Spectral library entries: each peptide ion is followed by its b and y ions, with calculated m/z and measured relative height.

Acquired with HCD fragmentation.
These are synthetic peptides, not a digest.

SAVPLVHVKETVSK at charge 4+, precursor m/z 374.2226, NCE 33
147.113	100	y1
159.076	62	b2
234.145	63	y2
258.145	11	b3
333.213	9	y3
412.915	44	y11+++
434.261	18	y4
464.267	84	y8++
513.801	45	y9++
563.304	31	y5
570.343	46	y10++
618.869	30	y11++
691.398	46	y6
790.467	38	y7
927.526	28	y8
1026.594	10	y9

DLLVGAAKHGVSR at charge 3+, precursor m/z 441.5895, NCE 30
175.119	5	y1
229.118	56	b2
262.151	3	y2
278.154	10	y5++
342.201	23	y6++
342.202	23	b3
361.219	2	y3
377.720	9	y7++
413.238	9	y8++
418.241	31	y4
441.749	100	y9++
491.283	74	y10++
547.825	41	y11++
555.300	54	y5
683.395	12	y6
754.432	8	y7
825.469	3	y8
882.490	15	y9

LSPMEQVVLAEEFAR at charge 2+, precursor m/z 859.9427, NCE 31
175.119	5	y1
201.123	4	b2
246.156	5	y2
298.176	2	b3
393.224	8	y3
429.217	2	b4
522.267	12	y4
558.259	5	b5
651.310	20	y5
686.318	6	b6
722.347	51	y6
759.885	72	y13++
785.386	7	b7
803.401	6	y14++
835.431	73	y7
884.455	4	b8
934.499	100	y8
997.539	2	b9
1033.568	52	y9
1161.626	44	y10
1290.669	38	y11
1421.709	12	y12
1518.762	8	y13

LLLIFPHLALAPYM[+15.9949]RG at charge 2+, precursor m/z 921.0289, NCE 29
227.175	48	b2
340.259	83	b3
453.344	22	b4
572.800	17	y10++
621.327	47	y11++
639.292	23	y5
694.861	24	y12++
710.329	17	y6
751.403	11	y13++
807.945	16	y14++
823.413	17	y7
834.524	6	b7
883.513	5	b15++
894.450	27	y8
947.608	10	b8
1007.534	13	y9
1131.729	9	b10
1144.593	8	y10
1202.766	8	b11
1241.646	100	y11
1388.714	24	y12

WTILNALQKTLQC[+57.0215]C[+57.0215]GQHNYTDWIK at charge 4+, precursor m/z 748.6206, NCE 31
147.113	33	y1
260.197	18	y2
288.134	65	b2
401.218	12	b3
446.276	35	y3
538.762	12	y8++
561.303	4	y4
631.302	6	y10++
684.652	8	y16+++
699.382	7	b6
711.317	8	y11++
727.339	9	y17+++
765.033	13	y18+++
788.712	35	y19+++
791.332	15	y12++
825.414	6	y6
826.727	63	y20+++
855.362	23	y13++
864.421	80	y21+++
902.116	100	y22+++
911.904	15	y14++
935.799	51	y23+++
939.457	19	y7
962.427	34	y15++
1026.475	24	y16++
1076.516	8	y8
1090.504	19	y17++
1147.046	11	y18++
1239.586	9	y20++

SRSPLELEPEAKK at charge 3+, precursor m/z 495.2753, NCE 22
147.113	3	y1
214.616	3	b4++
244.140	1	b2
271.158	2	b5++
275.208	1	y2
286.674	42	y5++
331.172	1	b3
335.680	14	b6++
346.245	3	y3
351.195	3	y6++
392.222	29	b7++
407.737	16	y7++
428.225	1	b4
456.743	30	b8++
472.258	4	y8++
475.287	2	y4
505.269	1	b9++
541.309	17	b5
569.791	1	b10++
572.340	100	y5
605.309	1	b11++
620.843	1	y11++
669.357	1	b12++
670.352	47	b6
701.383	15	y6
783.436	23	b7
814.467	10	y7
912.479	16	b8
943.509	4	y8
1209.611	1	b11

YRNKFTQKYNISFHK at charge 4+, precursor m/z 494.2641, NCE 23
147.113	98	y1
259.640	10	y4++
281.658	11	b4++
284.172	10	y2
316.182	8	y5++
346.191	35	y8+++
355.193	59	b5++
405.716	16	b6++
410.552	10	b9+++
431.240	22	y3
454.735	8	y7++
471.582	39	y11+++
486.261	73	b11+++
515.272	12	b12+++
518.272	93	y4
533.793	32	b8++
562.310	48	b4
582.812	19	y9++
609.981	100	b14+++
615.325	17	b9++
631.356	19	y5
633.336	78	y10++
672.346	31	b10++
706.870	21	y11++
745.399	9	y6
845.939	25	b13++

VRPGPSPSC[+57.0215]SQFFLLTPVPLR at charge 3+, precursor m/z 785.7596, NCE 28
175.119	5	y1
254.156	1	b5++
256.177	18	b2
291.192	8	y5++
341.716	4	y6++
346.198	1	b7++
385.256	18	y3
410.251	1	b4
469.729	2	b9++
484.324	2	y4
513.245	2	b10++
577.275	18	b11++
581.377	100	y5
594.336	9	b6
650.809	37	b12++
682.425	74	y6
691.389	1	b7
724.343	39	b13++
778.421	3	b8
780.885	30	b14++
795.509	62	y7
837.427	9	b15++
881.471	1	y15++
887.951	6	b16++
908.593	31	y8
936.477	1	b17++
938.451	3	b9
1025.483	3	b10
1050.551	5	y19++
1055.661	20	y9
1153.542	12	b11
1202.730	9	y10
1300.610	7	b12
1330.788	1	y11
1417.820	1	y12
1447.679	5	b13
1560.763	3	b14
1673.847	1	b15

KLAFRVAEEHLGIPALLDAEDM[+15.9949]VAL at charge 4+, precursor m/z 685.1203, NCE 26
132.102	34	y1
203.139	51	y2
242.186	2	b2
302.207	3	y3
451.254	7	b12+++
488.949	23	b13+++
521.300	3	b14+++
544.979	36	b15+++
564.270	3	y5
582.674	35	b16+++
591.325	5	b10++
620.368	13	b17+++
647.867	6	b11++
658.711	75	b18+++
676.378	24	b12++
682.390	18	b19+++
725.404	13	b20+++
732.920	83	b13++
763.746	100	b21+++
812.758	61	b22+++
816.965	72	b15++
845.781	6	b23+++
869.460	4	b24+++
873.507	98	b16++
879.376	5	y8
930.049	26	b17++
987.562	21	b18++
1023.081	11	b19++
1087.602	6	b20++
1145.115	12	b21++
1218.633	6	b22++

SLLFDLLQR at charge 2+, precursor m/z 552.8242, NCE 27
175.119	7	y1
201.123	69	b2
303.178	8	y2
314.207	24	b3
396.224	2	y6++
416.262	13	y3
452.766	12	y7++
461.276	3	b4
509.308	1	y8++
529.346	21	y4
576.303	1	b5
644.373	60	y5
689.387	1	b6
791.441	100	y6
802.471	1	b7
904.525	71	y7

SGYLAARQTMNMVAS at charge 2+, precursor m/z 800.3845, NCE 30
106.050	3	y1
145.061	2	b2
177.087	15	y2
276.155	3	y3
308.124	48	b3
407.196	2	y4
421.208	12	b4
474.749	15	b9++
492.245	14	b5
540.269	14	b10++
563.282	5	b6
597.290	100	b11++
662.810	87	b12++
712.345	4	b13++
719.383	14	b7
847.442	11	b8
948.490	23	b9
1037.487	3	y9
1079.530	31	b10
1108.524	6	y10
1179.561	11	y11
1193.573	57	b11
1292.645	3	y12
1324.614	46	b12
1423.682	10	b13